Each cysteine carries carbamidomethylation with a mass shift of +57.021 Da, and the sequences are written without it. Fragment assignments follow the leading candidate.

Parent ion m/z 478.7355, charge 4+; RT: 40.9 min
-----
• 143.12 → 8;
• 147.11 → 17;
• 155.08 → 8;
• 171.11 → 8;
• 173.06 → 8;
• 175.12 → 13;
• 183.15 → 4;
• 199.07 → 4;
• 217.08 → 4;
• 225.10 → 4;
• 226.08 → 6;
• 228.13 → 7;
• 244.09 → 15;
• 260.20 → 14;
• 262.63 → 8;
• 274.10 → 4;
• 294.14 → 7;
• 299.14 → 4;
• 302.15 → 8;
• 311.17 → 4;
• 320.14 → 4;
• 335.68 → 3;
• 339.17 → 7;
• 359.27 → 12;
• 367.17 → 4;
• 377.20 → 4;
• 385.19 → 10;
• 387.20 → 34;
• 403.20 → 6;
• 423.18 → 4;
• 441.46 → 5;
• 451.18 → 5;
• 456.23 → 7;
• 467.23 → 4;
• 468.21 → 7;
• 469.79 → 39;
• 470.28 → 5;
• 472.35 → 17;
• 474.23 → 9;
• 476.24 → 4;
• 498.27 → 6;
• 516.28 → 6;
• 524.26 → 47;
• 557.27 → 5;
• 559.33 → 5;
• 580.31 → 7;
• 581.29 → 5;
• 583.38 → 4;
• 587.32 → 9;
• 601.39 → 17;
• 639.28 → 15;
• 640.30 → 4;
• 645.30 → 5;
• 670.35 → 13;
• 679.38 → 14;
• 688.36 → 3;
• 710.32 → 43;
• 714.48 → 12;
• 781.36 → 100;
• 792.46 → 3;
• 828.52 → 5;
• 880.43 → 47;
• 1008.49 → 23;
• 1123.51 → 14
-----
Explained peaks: y1 +R (175.12), y3 +PD (387.20), y4 +H (524.26), y4(2+) (262.63), y5 +D (639.28), y5(2+) (320.14), y6 +A (710.32), y7 +A (781.36), y8 +V (880.43), y8(3+) (294.14), y9(2+) +A (476.24), y10 +G (1008.49), y11 +D (1123.51), b5 (516.28), b6 +A (587.32), b7 +T (688.36), y9-H2O(2+) (467.23), b5-H2O (498.27), b7-H2O (670.35), a2 (183.15), precursor-H2O(4+) (474.23), internal-AV-CO (143.12), internal-PG (155.08), internal-AV (171.11), internal-DG (173.06), internal-TD-H2O (199.07), internal-TD (217.08), internal-GAV (228.13), internal-DGA (244.09), internal-TDG (274.10), internal-PGF (302.15), internal-PGFT (403.20)
Call: LPGFTATTDGAVAADHPDR 99%
Mods: none; Bonds covered: 13 of 18; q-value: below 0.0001; Organism: Sordaria macrospora; Precursor neutral mass: 1910.913 Da; Order not fixed by the main ion series: L1-T5, P17-D18

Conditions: The sample was taken from Sordaria macrospora. The sample: strain: R19027 (wild type); genotype: wild type; genome: PRJNA391581; material: mycelium; time: 7 days; medium: BMM liquid medium; method: trypsin digestion, pH 8. The proteins had been digested by trypsin.